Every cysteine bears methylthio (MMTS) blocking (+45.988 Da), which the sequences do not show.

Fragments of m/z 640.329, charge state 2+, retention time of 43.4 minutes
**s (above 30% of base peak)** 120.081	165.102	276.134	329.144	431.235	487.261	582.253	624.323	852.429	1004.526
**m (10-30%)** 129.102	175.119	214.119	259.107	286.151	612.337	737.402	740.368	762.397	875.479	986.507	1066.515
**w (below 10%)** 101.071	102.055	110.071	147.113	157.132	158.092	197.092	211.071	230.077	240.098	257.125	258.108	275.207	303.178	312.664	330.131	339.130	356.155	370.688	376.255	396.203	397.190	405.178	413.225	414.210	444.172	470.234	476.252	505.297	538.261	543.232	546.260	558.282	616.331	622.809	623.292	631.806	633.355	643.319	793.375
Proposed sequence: FQELEQETKK
Confidence in the match: confident, 99%
PTMs: none; Formula: C56H90N14O20; Share of listed intensity explained: 29%; Bond coverage: 8 of 9; Protein's organism: Saccharomyces cerevisiae
What each peak is: 147.113 y(1) | 275.207 y(2) | 376.255 y(3) | 505.297 y(4) | 633.355 y(5) | 762.397 y(6) | 875.479 y(7) | 1004.526 y(8) | 276.134 b(2) | 405.178 b(3) | 129.102 y(1)-H2O | 616.331 y(5)-NH3 | 986.507 y(8)-H2O | 259.107 b(2)-NH3 | 101.071 Q immonium | 102.055 E immonium | 120.081 F immonium

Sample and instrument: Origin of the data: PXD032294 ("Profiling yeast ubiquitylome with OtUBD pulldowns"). The sample was sourced from Saccharomyces cerevisiae. Digested with trypsin. MS/MS acquired on Q Exactive.